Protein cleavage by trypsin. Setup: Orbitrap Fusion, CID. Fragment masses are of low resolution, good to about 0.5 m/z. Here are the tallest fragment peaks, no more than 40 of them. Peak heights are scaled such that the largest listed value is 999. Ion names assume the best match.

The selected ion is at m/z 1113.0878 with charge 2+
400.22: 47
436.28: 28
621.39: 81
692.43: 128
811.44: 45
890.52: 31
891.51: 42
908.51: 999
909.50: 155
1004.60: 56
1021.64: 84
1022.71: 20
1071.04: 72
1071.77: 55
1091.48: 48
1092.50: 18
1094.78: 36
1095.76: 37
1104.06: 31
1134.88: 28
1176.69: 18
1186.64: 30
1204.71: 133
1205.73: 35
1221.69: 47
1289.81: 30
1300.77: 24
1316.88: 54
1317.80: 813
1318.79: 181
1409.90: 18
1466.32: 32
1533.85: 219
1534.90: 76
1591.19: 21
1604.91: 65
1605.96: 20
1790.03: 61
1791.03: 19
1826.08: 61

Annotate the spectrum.
400.22 (y3) | 436.28 (b1) | 621.39 (b3) | 692.43 (b4) | 811.44 (y7) | 890.52 (y8-H2O) | 891.51 (y8-NH3) | 908.51 (y8) | 909.50 (y8 iso1) | 1021.64 (y9) | 1022.71 (y9 iso1) | 1091.48 (b8) | 1092.50 (b8 iso1) | 1104.06 (prec-H2O++) | 1176.69 (a9) | 1186.64 (b9-H2O) | 1204.71 (b9) | 1205.73 (b9 iso1) | 1221.69 (y11) | 1289.81 (a10) | 1300.77 (b10-NH3) | 1317.80 (b10) | 1318.79 (b10 iso1) | 1533.85 (y14) | 1534.90 (y14 iso1) | 1604.91 (y15) | 1605.96 (y15 iso1) | 1790.03 (y17) | 1791.03 (y17 iso1) | 1826.08 (b15)

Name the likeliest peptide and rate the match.
[TMTpro]-MGQAPSQSLLPPAQDQPR
Est. probability: 0.99

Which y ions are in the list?
y3, y7, y8, y9, y11, y14, y15 and y17.

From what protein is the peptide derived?
Serine/arginine repetitive matrix protein 2 (SRRM2, Q9UQ35), residues 2431 to 2448.

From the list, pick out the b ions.
b1, b3, b4, b8, b9, b10 and b15.